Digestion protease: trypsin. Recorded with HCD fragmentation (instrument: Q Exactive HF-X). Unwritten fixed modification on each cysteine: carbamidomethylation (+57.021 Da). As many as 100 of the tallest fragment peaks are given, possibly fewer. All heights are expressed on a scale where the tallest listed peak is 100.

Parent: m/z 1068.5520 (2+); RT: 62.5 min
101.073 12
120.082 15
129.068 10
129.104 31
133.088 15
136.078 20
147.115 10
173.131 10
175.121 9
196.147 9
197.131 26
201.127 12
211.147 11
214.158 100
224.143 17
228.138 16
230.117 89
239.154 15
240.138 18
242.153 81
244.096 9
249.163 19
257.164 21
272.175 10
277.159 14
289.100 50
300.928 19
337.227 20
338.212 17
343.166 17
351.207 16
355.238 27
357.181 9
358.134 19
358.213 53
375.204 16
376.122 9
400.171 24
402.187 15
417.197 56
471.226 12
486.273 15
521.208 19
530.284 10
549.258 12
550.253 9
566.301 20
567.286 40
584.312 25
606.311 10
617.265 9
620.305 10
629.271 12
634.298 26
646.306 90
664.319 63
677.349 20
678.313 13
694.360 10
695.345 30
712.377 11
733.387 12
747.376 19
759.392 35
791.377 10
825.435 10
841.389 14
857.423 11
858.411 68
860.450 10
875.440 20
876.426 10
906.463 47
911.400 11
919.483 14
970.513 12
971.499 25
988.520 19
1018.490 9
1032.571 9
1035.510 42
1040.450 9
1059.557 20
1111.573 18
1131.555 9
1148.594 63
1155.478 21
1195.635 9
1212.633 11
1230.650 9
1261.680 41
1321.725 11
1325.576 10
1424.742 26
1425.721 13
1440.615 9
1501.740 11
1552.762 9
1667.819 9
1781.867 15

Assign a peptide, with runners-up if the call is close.
* QIINDQYILEFICQKPN (confident, 99%)

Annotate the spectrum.
a1 101.073, imm F 120.082, imm Y 136.078, a2 214.158, b2-H2O 224.143, internal IN 228.138, y2 230.117, b2 242.153, internal DQ 244.096, internal YI-CO 249.163, internal QK 257.164, internal YI 277.159, internal CQ 289.100, b3-H2O 337.227, b3-NH3 338.212, internal IND 343.166, b3 355.238, y3 358.213, internal ICQ 402.187, internal CQK 417.197, internal INDQ 471.226, y4 486.273, internal NDQY 521.208, internal ICQK 530.284, internal FICQ 549.258, b5-H2O 566.301, b5-NH3 567.286, b5 584.312, y5 646.306, b6-H2O 694.360, b6-NH3 695.345, b6 712.377, y6 759.392, b7-H2O 857.423, b7-NH3 858.411, b7 875.440, y7 906.463, b8-H2O 970.513, b8-NH3 971.499, b8 988.520, y8-NH3 1018.490, y8 1035.510, precursor-H2O^2 1059.557, y9-NH3 1131.555, y9 1148.594, b10-H2O 1212.633, b10 1230.650, y10 1261.680, y11 1424.742, y13 1667.819, y14 1781.867